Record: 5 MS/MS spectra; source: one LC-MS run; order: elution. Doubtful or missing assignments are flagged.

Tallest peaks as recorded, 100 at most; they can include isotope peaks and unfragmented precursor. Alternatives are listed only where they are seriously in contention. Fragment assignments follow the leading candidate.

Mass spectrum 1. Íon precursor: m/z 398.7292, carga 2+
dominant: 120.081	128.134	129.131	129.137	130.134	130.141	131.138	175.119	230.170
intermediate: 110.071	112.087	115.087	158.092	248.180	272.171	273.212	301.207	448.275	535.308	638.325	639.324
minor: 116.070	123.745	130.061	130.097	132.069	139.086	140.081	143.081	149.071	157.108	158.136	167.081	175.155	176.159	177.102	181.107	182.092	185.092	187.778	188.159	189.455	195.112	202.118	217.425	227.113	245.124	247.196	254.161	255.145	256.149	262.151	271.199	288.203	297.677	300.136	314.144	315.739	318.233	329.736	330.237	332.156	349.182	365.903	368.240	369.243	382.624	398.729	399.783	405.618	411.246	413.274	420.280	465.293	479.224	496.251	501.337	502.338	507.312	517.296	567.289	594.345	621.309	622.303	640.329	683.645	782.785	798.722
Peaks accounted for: -
Shortlist: none found

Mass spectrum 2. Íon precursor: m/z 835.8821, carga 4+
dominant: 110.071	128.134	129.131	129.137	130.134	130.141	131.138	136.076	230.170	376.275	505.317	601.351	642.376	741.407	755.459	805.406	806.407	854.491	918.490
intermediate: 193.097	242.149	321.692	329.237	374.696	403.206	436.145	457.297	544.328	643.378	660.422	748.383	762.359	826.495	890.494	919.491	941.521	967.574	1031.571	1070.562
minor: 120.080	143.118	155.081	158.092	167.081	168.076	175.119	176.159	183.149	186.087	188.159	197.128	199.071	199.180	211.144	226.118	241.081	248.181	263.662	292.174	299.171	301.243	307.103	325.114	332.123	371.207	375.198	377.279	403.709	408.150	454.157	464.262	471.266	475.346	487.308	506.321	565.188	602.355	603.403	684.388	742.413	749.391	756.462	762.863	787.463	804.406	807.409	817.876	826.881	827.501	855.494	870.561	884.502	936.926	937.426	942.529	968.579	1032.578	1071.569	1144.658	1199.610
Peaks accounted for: {"376.275": "y1 +K[+229.1629]", "505.317": "y2 +E", "642.376": "y3 +H", "321.692": "y3^2", "755.459": "y4 +I", "884.502": "y5 +E", "941.521": "y6 +G", "471.266": "y6^2", "1070.562": "y7 +E", "1199.610": "y8 +E", "329.237": "b1 +[+229.1629]-V", "457.297": "b2 +Q", "544.328": "b3 +S", "601.351": "b4 +G", "748.383": "b5 +M[+15.9949]", "805.406": "b6 +G", "918.490": "b7 +L", "1031.571": "b8 +I", "1144.658": "b9 +L", "487.308": "y2-H2O", "684.388": "b5-CH4SO", "741.407": "b6-CH4SO", "854.491": "b7-CH4SO", "967.574": "b8-CH4SO", "301.243": "a1", "890.494": "a7", "158.092": "internal QG-CO", "186.087": "internal QG", "242.149": "internal LQ", "299.171": "internal LQG", "110.071": "imm(H)", "136.076": "imm(Y)", "230.170": "intact tag", "128.134": "tag reporter", "129.131": "tag reporter", "129.137": "tag reporter", "130.134": "tag reporter", "130.141": "tag reporter", "131.138": "tag reporter", "377.279": "y1+i", "506.321": "y2+i", "602.355": "b4+i", "643.378": "y3+i", "742.413": "b6-CH4SO+i", "749.391": "b5+i", "756.462": "y4+i", "806.407": "b6+i", "807.409": "b6+2i", "855.494": "b7-CH4SO+i", "919.491": "b7+i", "942.529": "y6+i", "968.579": "b8-CH4SO+i", "1032.578": "b8+i", "1071.569": "y7+i"}
Shortlist:
1) [+229.1629]-VQSGM[+15.9949]GLILQGYES[+79.9663]GS[+79.9663]EEEGEIHEK[+229.1629], probability 65%
2) [+229.1629]-VQSGM[+15.9949]GLILQGY[+79.9663]ESGS[+79.9663]EEEGEIHEK[+229.1629], probability 35%

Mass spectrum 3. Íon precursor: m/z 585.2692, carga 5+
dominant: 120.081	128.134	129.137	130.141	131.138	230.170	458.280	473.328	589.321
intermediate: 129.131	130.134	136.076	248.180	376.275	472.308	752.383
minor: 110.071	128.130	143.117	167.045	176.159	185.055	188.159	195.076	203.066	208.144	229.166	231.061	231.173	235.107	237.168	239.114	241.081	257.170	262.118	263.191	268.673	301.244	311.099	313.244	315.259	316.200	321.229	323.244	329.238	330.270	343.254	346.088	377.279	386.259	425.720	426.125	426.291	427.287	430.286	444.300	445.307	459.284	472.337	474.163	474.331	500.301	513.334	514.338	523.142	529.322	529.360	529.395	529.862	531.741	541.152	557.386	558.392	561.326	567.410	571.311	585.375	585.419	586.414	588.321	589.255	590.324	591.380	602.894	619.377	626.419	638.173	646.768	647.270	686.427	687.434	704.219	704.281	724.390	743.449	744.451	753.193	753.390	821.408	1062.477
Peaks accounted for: {"376.275": "y1 +K[+229.1629]", "473.328": "y2 +P", "237.168": "y2^2", "472.337": "y4^2 +K[+229.1629]L", "529.360": "y5^2 +N", "602.894": "y6^2 +F", "329.238": "b1 +[+229.1629]-V", "458.280": "b2 +E", "589.321": "b3 +M", "752.383": "b4 +Y", "571.311": "b3-H2O", "821.408": "b5-H3PO4", "301.244": "a1", "430.286": "a2", "561.326": "a3", "724.390": "a4", "203.066": "internal DD-CO", "231.061": "internal DD", "262.118": "internal FN", "346.088": "internal DDD", "472.308": "internal NK[+229.1629]", "619.377": "internal FNK[+229.1629]", "120.081": "imm(F)", "136.076": "imm(Y)", "230.170": "intact tag", "128.130": "tag reporter", "128.134": "tag reporter", "129.131": "tag reporter", "129.137": "tag reporter", "130.134": "tag reporter", "130.141": "tag reporter", "131.138": "tag reporter", "231.173": "intact tag+i", "377.279": "y1+i", "459.284": "b2+i", "474.331": "y2+i", "529.862": "y5^2+i", "590.324": "b3+i", "753.390": "b4+i"}
Shortlist:
1) [+229.1629]-VEMYS[+79.9663]GS[+79.9663]DDDDDFNK[+229.1629]LPK[+229.1629], probability 99%

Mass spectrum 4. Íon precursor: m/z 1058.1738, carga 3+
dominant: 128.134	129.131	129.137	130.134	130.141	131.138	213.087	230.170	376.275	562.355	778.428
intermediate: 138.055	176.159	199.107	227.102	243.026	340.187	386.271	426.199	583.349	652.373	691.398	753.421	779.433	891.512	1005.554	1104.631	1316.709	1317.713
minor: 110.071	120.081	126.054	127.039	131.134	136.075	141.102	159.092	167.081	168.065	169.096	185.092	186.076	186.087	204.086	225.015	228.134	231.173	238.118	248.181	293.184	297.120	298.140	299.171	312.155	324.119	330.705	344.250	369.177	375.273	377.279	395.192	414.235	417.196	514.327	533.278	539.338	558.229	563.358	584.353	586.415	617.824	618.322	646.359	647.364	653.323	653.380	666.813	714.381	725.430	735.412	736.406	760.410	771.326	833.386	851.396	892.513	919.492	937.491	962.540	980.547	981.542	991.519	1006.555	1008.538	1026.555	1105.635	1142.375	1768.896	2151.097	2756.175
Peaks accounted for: {"376.275": "y1 +K[+229.1629]", "562.355": "y2 +W", "691.398": "y3 +E", "778.428": "y4 +S", "891.512": "y5 +I", "1005.554": "y6 +N", "1104.631": "y7 +V", "1316.709": "y9 +PD", "386.271": "b1 +[+229.1629]-R", "514.327": "b2 +Q", "583.349": "b3-H3PO4", "851.396": "b5-H3PO4", "426.199": "b5-H3PO4^2", "558.229": "b7-H2O^2", "666.813": "b10-H3PO4^2", "298.140": "internal APE", "299.171": "internal LGQ", "312.155": "internal PDV", "340.187": "internal PEL", "414.235": "internal VNIS", "653.323": "internal PELGQQ", "159.092": "imm(W)", "230.170": "intact tag", "128.134": "tag reporter", "129.131": "tag reporter", "129.137": "tag reporter", "130.134": "tag reporter", "130.141": "tag reporter", "131.134": "tag reporter", "131.138": "tag reporter", "231.173": "intact tag+i", "377.279": "y1+i", "563.358": "y2+i", "584.353": "b3-H3PO4+i", "779.433": "y4+i", "892.513": "y5+i", "1006.555": "y6+i", "1105.635": "y7+i", "1317.713": "y9+i"}
Shortlist:
1) [+229.1629]-RQS[+79.9663]ST[+79.9663]PSAPELGQQPDVNISEWK[+229.1629], probability 50%
2) [+229.1629]-RQSS[+79.9663]T[+79.9663]PSAPELGQQPDVNISEWK[+229.1629], probability 35%
3) [+229.1629]-RQS[+79.9663]S[+79.9663]TPSAPELGQQPDVNISEWK[+229.1629], probability 10%

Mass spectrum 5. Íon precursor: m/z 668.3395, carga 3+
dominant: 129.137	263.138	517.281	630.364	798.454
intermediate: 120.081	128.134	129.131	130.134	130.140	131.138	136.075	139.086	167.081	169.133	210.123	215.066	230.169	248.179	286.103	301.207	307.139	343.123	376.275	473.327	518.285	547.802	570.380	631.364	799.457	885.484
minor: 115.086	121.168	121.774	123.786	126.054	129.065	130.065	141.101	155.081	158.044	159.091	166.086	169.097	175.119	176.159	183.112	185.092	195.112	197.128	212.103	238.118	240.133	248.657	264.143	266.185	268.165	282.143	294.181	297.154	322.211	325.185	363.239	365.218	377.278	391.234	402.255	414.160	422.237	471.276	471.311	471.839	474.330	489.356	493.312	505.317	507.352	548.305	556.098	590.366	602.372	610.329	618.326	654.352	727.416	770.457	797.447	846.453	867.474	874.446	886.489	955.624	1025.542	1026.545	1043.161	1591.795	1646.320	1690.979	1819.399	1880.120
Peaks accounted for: -
Shortlist: unassigned

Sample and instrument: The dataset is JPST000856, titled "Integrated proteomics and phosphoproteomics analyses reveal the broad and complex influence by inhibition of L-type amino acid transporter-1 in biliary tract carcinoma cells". The sample under study is from Homo sapiens. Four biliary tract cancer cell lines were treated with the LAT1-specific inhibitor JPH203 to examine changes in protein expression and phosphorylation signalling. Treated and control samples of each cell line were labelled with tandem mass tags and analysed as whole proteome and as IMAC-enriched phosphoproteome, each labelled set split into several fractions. The sample: strain: KKU-100; material: biliary tract cancer cells; extract: IMAC phosphopeptide enrichment. The protease here was trypsin. Spectrometer: Q Exactive.